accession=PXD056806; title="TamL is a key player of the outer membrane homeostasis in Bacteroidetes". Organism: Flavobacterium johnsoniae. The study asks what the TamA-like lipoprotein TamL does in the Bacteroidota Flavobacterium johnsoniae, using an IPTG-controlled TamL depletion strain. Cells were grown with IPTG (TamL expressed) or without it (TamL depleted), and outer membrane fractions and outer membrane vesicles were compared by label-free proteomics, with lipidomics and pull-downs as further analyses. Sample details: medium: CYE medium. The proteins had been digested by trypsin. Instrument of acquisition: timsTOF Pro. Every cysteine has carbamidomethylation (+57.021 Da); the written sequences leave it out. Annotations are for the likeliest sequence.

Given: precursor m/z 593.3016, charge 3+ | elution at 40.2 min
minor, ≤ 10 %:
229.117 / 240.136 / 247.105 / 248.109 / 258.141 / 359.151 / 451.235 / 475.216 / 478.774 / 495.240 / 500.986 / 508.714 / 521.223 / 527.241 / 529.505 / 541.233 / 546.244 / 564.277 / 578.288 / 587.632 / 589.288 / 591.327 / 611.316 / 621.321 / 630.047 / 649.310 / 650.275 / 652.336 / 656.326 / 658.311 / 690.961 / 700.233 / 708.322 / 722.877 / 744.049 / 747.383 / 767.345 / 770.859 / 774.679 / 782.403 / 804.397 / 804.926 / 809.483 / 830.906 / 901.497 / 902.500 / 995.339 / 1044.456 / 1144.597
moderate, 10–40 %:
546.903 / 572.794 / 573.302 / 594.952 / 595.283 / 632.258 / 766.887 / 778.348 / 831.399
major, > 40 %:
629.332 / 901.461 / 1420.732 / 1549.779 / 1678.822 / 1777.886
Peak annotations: 804.40: y7, 901.46: y8 +P, 451.24: y8(2+), 1144.60: y10 +DK, 572.79: y10(2+), 629.33: y11(2+) +L, 1420.73: y12 +Y, 1549.78: y13 +E, 1678.82: y14 +E, 229.12: b2 +VE, 521.22: b4 +EY, 258.14: y2-H2O, 564.28: y10-NH3(2+), 766.89: y13-NH3(2+), 830.91: y14-H2O(2+), 831.40: y14-NH3(2+), 587.63: p-NH3(3+), 1777.89: p, 527.24: internal-PSDNL
Matches:
#1 VEEYLDKPSDNLVEK (0.99)
Mods: none
Monoisotopic mass: 1776.8782 Da
Precursor error: +2.7 ppm
Explained intensity: 64%
Bonds covered: 7 of 14
From protein: Type I restriction enzyme endonuclease subunit (Fjoh_4396, A5FBL4)
Protein positions: 90-104
Specificity: one end was not made by the enzyme